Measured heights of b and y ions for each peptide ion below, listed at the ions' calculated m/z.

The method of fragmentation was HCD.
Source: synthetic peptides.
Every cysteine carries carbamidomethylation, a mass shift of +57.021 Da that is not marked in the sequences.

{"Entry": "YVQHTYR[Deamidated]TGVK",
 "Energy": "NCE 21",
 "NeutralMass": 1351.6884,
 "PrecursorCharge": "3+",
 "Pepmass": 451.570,
 "peaks": [[147.113,7,"y1"],[202.629,3,"y4²⁺"],[263.139,41,"b2"],[264.632,2,"b4²⁺"],[303.203,4,"y3"],[315.156,4,"b5²⁺"],[362.703,1,"y6²⁺"],[391.198,1,"b3"],[396.687,3,"b6²⁺"],[404.250,19,"y4"],[413.227,6,"y7²⁺"],[475.230,5,"b7²⁺"],[481.756,12,"y8²⁺"],[528.257,25,"b4"],[545.786,100,"y9²⁺"],[554.265,1,"b9²⁺"],[561.336,10,"y5"],[595.320,88,"y10²⁺"],[629.304,2,"b5"],[724.399,6,"y6"],[792.367,2,"b6"],[825.446,8,"y7"],[962.505,3,"y8"]]}

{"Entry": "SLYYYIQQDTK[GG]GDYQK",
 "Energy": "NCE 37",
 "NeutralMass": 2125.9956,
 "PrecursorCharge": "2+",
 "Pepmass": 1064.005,
 "peaks": [[147.113,10,"y1"],[201.123,67,"b2"],[275.171,8,"y2"],[364.187,100,"b3"],[438.235,24,"y3"],[527.250,17,"b4"],[553.262,11,"y4"],[610.283,51,"y5"],[690.313,6,"b5"],[852.421,23,"y6"],[953.469,30,"y7"],[1068.496,21,"y8"],[1196.554,10,"y9"],[1324.613,10,"y10"],[1437.697,12,"y11"],[1600.760,4,"y12"]]}

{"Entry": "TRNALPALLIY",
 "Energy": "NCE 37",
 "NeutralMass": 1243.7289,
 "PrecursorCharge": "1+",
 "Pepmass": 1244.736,
 "peaks": [[258.156,77,"b2"],[295.165,17,"y2"],[372.199,70,"b3"],[443.236,93,"b4"],[556.320,100,"b5"],[689.423,23,"y6"],[724.410,20,"b7"],[837.494,40,"b8"],[950.578,67,"b9"],[1063.662,37,"b10"],[1143.688,40,"y10"]]}